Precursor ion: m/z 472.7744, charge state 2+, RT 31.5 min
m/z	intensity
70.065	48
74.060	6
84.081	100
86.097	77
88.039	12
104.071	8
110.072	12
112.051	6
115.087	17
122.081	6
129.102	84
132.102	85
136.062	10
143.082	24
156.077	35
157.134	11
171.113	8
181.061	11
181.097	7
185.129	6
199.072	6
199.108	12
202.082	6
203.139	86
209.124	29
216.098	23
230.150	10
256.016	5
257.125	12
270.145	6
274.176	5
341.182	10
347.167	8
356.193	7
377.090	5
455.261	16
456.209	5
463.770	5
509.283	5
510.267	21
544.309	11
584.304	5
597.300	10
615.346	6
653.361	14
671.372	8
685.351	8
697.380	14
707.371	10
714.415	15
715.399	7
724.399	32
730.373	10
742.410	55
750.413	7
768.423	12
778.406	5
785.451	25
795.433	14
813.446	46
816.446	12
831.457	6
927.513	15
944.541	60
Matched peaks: 132.102 y1; 203.139 y2; 274.176 y3; 715.399 y7; 816.446 y8; 230.150 b2; 671.372 b6; 742.410 b7; 813.446 b8; 185.129 y2-H2O; 455.261 b4-H2O; 653.361 b6-H2O; 724.399 b7-H2O; 795.433 b8-H2O; 714.415 a7; 785.451 a8; 463.770 parent-H2O++; 944.541 parent; 115.087 AA-CO internal; 143.082 AA internal; 171.113 PT-CO internal; 181.097 PT-H2O internal; 199.108 PT internal; 270.145 PTA internal; 341.182 KDP internal; 70.065 imm P; 74.060 imm T; 84.081 imm K-NH3; 86.097 imm L/I; 88.039 imm D
Top candidate: KTKDPTAAL (confidence 99%)
PTMs: none | Calculated monoisotopic mass: 943.5338 Da | Precursor mass error: +0.4 ppm | Share of listed intensity explained: 66% | Bond coverage: 5 of 8 | Protein match: Pseudouridylate synthase 7 homolog (PUS7, Q96PZ0) | Taxon: Homo sapiens

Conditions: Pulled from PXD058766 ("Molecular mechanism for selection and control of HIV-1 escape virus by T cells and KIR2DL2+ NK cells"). The study's record names Homo sapiens and Human immunodeficiency virus 1. The sample: strain: CD4.221-C*12:02; material: B lymphoblastoid cells; treatment: HIV-1 NL4-3 PolV472A infection; genotype: virus Pol V472A mutant; time: 3 days post infection; extract: HLA class I peptides (W6/32 immunoprecipitation); fraction: odd fraction pool. Proteolytic digestion was not part of the sample preparation. Run on Q Exactive HF.